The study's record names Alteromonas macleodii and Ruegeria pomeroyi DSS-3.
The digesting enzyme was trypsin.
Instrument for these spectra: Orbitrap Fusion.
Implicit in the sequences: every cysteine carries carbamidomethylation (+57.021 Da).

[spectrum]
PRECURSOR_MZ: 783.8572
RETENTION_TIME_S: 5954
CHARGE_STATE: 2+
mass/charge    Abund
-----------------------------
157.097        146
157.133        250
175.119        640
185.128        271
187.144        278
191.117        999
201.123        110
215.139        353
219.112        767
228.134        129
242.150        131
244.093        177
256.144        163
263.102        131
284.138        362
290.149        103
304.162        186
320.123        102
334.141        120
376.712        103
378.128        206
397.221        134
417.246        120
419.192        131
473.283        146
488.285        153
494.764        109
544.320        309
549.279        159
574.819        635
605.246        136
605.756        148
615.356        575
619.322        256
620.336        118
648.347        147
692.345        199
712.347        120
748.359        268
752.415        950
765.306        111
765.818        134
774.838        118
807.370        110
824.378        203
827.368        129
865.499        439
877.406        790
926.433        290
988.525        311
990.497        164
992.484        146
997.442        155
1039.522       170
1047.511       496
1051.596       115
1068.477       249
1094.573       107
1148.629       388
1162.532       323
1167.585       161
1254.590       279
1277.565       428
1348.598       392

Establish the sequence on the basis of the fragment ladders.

Precursor: m/z 783.8572; charge: 2+; neutral mass: 1565.700 Da.

y series, C-terminal residue first, counted from water plus a proton (19.018):
y1 175.119: +156.101 = R
y2 304.162: +129.043 = E
y3 417.246: +113.084 = L/I
y4 488.285: +71.039 = A
y5 619.322: +131.037 = M
y6 748.359: +129.037 = E
y7 877.406: +129.047 = E
y8 990.497: +113.091 = L/I
y9 1047.511: +57.014 = G
y10 1162.532: +115.021 = D
y11 1277.565: +115.033 = D
y12 1348.598: +71.033 = A
From the last y ion to the whole peptide (MH+): 218.11 = a gap, perhaps A + F

Take a proton (1.007) as the start and read the b series from the N-terminus:
b2 219.112: +218.105 = a gap, perhaps A + F
b3 290.149: +71.037 = A

These singly charged ions give only part of the sequence: [218.105]ADDGLEEMALER. L = Leu or Ile.

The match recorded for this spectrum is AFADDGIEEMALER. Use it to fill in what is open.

Gap 218.105 -> AF (218.106)
The whole peptide comes to 1565.703 Da, against 1565.700 measured.

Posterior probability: 0.99
Assignments:
191.117: a2
877.406: y7
219.112: b2
175.119: y1
1047.511: y9
1277.565: y11
1348.598: y12
1162.532: y10
748.359: y6
619.322: y5
304.162: y2
990.497: y8
488.285: y4
334.141: int(FAD)
417.246: y3
290.149: b3
Further peaks fit a co-eluting peptide: VGFDPWLHAAGQIR (2+, m/z 783.91): b2 157.097, b4 419.192, y4 473.283, y5 544.320, y6 615.356, y7 752.415, y8 865.499, y10 1148.629